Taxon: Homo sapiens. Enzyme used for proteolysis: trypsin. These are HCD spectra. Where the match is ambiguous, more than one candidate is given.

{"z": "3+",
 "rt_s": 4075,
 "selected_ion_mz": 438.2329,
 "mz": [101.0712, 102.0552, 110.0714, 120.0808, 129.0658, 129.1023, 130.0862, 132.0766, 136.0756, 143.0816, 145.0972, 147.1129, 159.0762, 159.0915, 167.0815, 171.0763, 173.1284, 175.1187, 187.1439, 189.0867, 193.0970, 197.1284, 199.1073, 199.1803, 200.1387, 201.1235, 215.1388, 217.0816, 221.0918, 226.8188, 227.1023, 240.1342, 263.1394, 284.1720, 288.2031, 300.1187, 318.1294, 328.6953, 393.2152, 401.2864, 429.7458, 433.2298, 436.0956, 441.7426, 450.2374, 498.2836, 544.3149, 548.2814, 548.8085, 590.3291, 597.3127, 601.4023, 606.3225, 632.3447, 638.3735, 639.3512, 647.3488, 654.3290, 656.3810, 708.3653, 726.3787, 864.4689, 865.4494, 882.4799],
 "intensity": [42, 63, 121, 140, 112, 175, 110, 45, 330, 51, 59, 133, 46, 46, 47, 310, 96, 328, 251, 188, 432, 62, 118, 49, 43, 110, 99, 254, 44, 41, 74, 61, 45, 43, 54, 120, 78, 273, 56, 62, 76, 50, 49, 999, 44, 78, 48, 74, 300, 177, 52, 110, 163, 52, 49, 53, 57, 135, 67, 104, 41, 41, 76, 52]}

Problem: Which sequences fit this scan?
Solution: TDTIPEPLRDR [high]

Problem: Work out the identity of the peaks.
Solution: imm. E 102.0552; y1 175.1187; internal TI-CO 187.1439; a2 189.0867; internal TI-H2O 197.1284; internal PE-CO 199.1073; internal TI 215.1388; b2 217.0816; internal PE 227.1023; b3-H2O 300.1187; b3 318.1294; y5 2+ 328.6953; y6 2+ 393.2152; y7-NH3 2+ 433.2298; y7 2+ 441.7426; y8 2+ 498.2836; y9 2+ 548.8085; y10-H2O 2+ 597.3127; y10 2+ 606.3225; y5-H2O 638.3735; y5-NH3 639.3512; y5 656.3810; internal PEPLRD 708.3653; y7-H2O 864.4689; y7-NH3 865.4494; y7 882.4799